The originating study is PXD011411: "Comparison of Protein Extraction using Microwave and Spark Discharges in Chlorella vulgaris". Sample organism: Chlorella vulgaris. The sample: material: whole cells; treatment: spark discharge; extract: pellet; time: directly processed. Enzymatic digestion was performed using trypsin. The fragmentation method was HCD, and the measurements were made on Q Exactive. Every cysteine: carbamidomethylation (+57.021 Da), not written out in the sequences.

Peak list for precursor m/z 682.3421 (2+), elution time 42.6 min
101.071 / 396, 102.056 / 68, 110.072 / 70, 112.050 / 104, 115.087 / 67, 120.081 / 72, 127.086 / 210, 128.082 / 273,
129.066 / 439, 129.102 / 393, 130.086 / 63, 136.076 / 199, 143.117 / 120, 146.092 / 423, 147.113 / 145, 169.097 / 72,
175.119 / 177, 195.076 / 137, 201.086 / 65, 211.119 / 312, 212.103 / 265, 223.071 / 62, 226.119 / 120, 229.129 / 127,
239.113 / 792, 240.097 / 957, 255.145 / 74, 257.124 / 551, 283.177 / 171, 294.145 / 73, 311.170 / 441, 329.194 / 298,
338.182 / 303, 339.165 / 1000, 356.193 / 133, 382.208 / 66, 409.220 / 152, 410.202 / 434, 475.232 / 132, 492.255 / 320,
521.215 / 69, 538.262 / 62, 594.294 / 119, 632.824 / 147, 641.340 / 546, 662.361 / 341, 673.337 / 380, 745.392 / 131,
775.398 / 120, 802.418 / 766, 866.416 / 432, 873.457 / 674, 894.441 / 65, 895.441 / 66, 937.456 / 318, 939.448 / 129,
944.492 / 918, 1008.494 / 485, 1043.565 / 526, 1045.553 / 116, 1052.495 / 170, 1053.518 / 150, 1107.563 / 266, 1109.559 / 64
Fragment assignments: y1 +R (175.12); y3 +GP (329.19); y4 +Y (492.26); y6 +GI (662.36); y8 +GM(+15.99) (866.42); y9 +A (937.46); y10 +A (1008.49); y11 +V (1107.56); b2 +QQ (257.12); b3 +V (356.19); y2-NH3 (255.15); y4-NH3 (475.23); y8-CH4SO (802.42); y9-CH4SO (873.46); y10-CH4SO (944.49); y11-CH4SO (1043.57); b2-H2O (239.11); b2-NH3 (240.10); b3-H2O (338.18); b3-NH3 (339.17); b4-H2O (409.22); b4-NH3 (410.20); b6-NH3 (538.26); a1 (101.07); a2 (229.13); parent-H2O++ (673.34); internal AG (129.07); immonium Y (136.08)
Candidate: QQVAAGM(+15.99)GIYGPR [very strong]
Modifications: oxidation on M7 | Matched intensity: 67% | Backbone bonds with an ion: 8 of 12 | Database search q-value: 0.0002 | Source protein: Sedoheptulose-1,7-bisphosphatase, chloroplastic (D9Q98_005810, A0A9D4Z0Y1) | Position in protein: 202-214 | Taxon: Chlorella vulgaris | Precursor neutral mass: 1362.670 Da | Residues the ladder does not order: G6-M7, G8-I9, G11-P12